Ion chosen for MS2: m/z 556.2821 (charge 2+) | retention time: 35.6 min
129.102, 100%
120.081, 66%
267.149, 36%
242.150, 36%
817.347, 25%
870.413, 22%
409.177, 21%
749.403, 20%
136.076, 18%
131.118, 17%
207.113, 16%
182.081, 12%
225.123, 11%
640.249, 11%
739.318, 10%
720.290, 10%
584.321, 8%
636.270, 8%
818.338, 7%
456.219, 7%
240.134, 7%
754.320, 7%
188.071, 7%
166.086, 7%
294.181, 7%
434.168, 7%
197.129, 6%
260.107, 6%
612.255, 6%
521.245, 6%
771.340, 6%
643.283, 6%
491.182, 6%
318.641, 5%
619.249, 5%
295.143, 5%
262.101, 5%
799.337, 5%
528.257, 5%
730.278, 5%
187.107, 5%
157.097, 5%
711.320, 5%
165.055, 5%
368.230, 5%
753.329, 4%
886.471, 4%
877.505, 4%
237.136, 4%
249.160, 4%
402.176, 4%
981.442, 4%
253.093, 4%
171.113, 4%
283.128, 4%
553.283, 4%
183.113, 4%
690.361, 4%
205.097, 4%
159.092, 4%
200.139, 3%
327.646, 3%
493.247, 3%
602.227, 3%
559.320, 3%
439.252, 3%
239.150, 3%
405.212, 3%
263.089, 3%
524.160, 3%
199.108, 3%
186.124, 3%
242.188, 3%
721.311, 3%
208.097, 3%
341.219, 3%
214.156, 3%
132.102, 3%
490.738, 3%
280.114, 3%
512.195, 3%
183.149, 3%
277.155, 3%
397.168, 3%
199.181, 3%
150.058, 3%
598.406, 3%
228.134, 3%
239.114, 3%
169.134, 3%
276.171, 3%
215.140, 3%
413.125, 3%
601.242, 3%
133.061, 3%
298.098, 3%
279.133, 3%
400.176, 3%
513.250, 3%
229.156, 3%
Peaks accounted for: 132.102 is y1 +L, 368.230 is y3 +HV, 528.257 is y4 +C[Carbamidomethyl], 643.283 is y5 +D, 771.340 is y6 +Q, 870.413 is y7 +V, 242.150 is b2 +LQ, 341.219 is b3 +V, 490.738 is b8++, 753.329 is y6-H2O, 754.320 is y6-NH3, 981.442 is y8-NH3, 225.123 is b2-NH3, 214.156 is a2
Sequence: LQVQDC[Carbamidomethyl]HVL
Est. probability: 99%
Modifications: carbamidomethylation on C6 | Theoretical neutral mass: 1110.5492 Da | Precursor mass error: +0.4 ppm | Matched intensity: 15% | Backbone bonds with an ion: 6 of 8 | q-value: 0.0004 | Organism: Homo sapiens | Precursor neutral mass: 1110.550 Da
Another precursor seems to contribute: SFKPVMQKF, charge 2, m/z 556.30; its peaks: 166.086 is y1, 294.181 is y2, 553.283 is y4, 559.320 is b5, 690.361 is b6, 749.403 is y6

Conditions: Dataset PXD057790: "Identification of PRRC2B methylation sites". Source species: Homo sapiens. Conditions of this sample: strain: HEK 293T; extract: chymotrypsin digest. Digest: chymotrypsin. Fragment spectra were generated by HCD and measured on Q Exactive.